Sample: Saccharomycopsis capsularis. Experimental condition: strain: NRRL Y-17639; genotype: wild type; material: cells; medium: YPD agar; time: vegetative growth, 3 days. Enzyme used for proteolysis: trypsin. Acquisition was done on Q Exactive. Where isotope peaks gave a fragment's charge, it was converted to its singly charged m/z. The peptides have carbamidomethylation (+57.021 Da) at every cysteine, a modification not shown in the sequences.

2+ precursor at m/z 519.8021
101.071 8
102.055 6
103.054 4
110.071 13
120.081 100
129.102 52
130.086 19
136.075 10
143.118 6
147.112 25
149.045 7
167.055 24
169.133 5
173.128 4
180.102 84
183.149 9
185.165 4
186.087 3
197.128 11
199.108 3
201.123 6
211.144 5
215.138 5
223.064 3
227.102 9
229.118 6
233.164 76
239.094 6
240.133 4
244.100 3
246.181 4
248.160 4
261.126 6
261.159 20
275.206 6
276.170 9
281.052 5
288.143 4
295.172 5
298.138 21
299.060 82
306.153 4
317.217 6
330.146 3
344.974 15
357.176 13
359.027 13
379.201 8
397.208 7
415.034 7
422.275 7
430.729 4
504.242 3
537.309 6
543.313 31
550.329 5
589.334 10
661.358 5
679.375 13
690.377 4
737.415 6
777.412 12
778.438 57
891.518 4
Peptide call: FIVEQFKK (near certain, 99%)
Backbone bonds with an ion: 7 of 7
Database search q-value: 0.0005
Source protein: Hsp70 family ATPase (DASC09_040250, A0AAV5QP65)
Protein positions: 259-266
Neutral mass: 1037.590 Da
Ions assigned:
101.071 8 immonium Q
102.055 6 immonium E
103.054 4 ?
110.071 13 ?
120.081 100 immonium F
129.102 52 y1-H2O+
130.086 19 y1-NH3+
136.075 10 ?
143.118 6 ?
147.112 25 y1+
149.045 7 ?
167.055 24 ?
169.133 5 ?
173.128 4 ?
180.102 84 ?
183.149 9 ?
185.165 4 ?
186.087 3 ?
197.128 11 ?
199.108 3 ?
201.123 6 ?
211.144 5 ?
215.138 5 ?
223.064 3 ?
227.102 9 ?
229.118 6 ?
233.164 76 a2+
239.094 6 ?
240.133 4 ?
244.100 3 ?
246.181 4 ?
248.160 4 ?
261.126 6 ?
261.159 20 b2+
275.206 6 y2+
276.170 9 ?
281.052 5 ?
288.143 4 ?
295.172 5 ?
298.138 21 ?
299.060 82 ?
306.153 4 ?
317.217 6 ?
330.146 3 ?
344.974 15 ?
357.176 13 internal-VEQ
359.027 13 ?
379.201 8 ?
397.208 7 ?
415.034 7 ?
422.275 7 y3+
430.729 4 ?
504.242 3 internal-VEQF
537.309 6 ?
543.313 31 ?
550.329 5 y4+
589.334 10 ?
661.358 5 y5-H2O+
679.375 13 y5+
690.377 4 ?
737.415 6 ?
777.412 12 ?
778.438 57 y6+
891.518 4 y7+